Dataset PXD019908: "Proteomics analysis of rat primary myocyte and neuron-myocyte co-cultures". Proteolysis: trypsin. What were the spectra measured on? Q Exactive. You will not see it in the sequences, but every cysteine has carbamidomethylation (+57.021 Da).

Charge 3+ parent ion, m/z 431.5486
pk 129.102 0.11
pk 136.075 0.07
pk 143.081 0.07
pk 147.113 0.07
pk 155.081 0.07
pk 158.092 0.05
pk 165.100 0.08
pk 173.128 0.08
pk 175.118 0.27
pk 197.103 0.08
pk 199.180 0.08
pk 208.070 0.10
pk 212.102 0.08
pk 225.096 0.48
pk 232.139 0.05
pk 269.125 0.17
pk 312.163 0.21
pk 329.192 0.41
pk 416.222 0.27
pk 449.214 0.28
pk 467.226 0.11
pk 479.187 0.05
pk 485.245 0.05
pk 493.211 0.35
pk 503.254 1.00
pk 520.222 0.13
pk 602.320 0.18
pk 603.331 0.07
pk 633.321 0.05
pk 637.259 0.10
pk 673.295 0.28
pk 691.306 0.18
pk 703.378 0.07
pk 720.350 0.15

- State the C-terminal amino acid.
  Arginine, written R.

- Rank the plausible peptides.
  {"SHPGGGPTVSSPGR": "very high, 99%"}

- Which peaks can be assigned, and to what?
  155.081 [int(PG)]; 158.092 [y_1-NH3]; 165.100 [y_3^2]; 175.118 [y_1]; 197.103 [a_2]; 212.102 [int(PGG)]; 225.096 [b_2]; 232.139 [y_2]; 269.125 [int(PGGG)]; 312.163 [y_3-NH3]; 329.192 [y_3]; 416.222 [y_4]; 449.214 [y_10-NH3^2]; 467.226 [int(PGGGPT)]; 485.245 [y_5-H2O]; 493.211 [b_6]; 503.254 [y_5]; 602.320 [y_6]; 673.295 [b_8-H2O]; 691.306 [b_8]; 703.378 [y_7]

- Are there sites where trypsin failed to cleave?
  Zero.

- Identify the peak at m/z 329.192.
  m/z 329.192 = y_3; the last 3 residues (PGR), charge 1+.